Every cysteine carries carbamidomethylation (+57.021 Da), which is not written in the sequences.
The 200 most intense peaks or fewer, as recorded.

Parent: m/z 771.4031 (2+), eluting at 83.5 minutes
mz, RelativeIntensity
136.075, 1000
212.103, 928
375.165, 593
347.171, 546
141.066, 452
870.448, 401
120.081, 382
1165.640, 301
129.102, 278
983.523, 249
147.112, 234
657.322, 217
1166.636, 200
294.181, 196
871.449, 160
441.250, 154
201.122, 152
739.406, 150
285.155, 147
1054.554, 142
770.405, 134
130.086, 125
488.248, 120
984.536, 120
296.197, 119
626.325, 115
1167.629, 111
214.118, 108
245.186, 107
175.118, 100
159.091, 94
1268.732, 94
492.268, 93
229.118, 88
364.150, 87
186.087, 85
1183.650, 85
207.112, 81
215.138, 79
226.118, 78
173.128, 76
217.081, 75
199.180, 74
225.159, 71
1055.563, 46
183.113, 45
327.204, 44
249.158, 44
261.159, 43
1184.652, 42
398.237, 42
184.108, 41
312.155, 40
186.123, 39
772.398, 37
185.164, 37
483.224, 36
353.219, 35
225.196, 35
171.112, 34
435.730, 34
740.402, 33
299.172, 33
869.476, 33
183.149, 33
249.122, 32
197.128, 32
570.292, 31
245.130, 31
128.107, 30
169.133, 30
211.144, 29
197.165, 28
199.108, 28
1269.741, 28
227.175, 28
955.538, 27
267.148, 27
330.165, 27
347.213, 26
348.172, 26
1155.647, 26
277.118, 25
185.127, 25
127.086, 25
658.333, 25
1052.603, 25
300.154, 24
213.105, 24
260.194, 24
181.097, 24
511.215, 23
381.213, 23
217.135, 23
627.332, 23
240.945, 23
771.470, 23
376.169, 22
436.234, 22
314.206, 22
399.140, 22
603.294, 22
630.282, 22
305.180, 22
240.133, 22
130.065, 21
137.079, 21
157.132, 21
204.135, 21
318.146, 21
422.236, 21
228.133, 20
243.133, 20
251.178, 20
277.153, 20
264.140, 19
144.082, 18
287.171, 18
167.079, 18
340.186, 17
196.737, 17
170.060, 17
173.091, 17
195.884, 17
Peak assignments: 147.112 [y1], 294.181 [y2], 441.250 [y3], 570.292 [y4], 657.322 [y5], 869.476 [y7], 983.523 [y8], 1054.554 [y9], 141.066 [b2], 212.103 [b3], 375.165 [b4], 488.248 [b5], 129.102 [y1-18], 130.086 [y1-17], 277.153 [y2-17], 184.108 [a3], 347.171 [a4], 157.132 [int(LA-28)], 173.128 [int(IS-28)], 183.113 [int(IS-18)], 185.127 [int(LA)], 186.087 [int(AN)], 186.123 [int(NV-28)], 201.122 [int(IS)], 214.118 [int(NV)], 217.081 [int(SE)], 249.122 [int(EF-28)], 277.118 [int(EF)], 285.155 [int(ANV)], 299.172 [int(LAN)], 312.155 [int(ISE-18)], 327.204 [int(NVI)], 330.165 [int(ISE)], 364.150 [int(SEF)], 398.237 [int(LANV)], 511.215 [int(SEFF)], 120.081 [Imm-F], 136.075 [Imm-Y], 137.079 [Imm-Y 13C], 213.105 [b3 13C], 348.172 [a4 13C], 376.169 [b4 13C], 1055.563 [y9 13C]
Leading candidate: [Delta:H(2)C(2)]-GGAYLANVISEFFK
Match confidence: 90%
PTMs: an acetaldehyde adduct on the N-terminus
Theoretical neutral mass: 1540.7926 Da
Intensity explained: 62%
From protein: Phosphoribosyl transferase domain protein (TDE_1545, Q73MG3)
Stretches of unproven order: G1-G2, V8-I9

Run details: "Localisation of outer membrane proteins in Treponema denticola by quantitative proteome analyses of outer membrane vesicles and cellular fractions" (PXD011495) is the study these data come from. Taxonomy: Treponema denticola ATCC 35405. Recorded for this sample: strain: ATCC 35405. Digestion: trypsin. Which instrument? Q Exactive.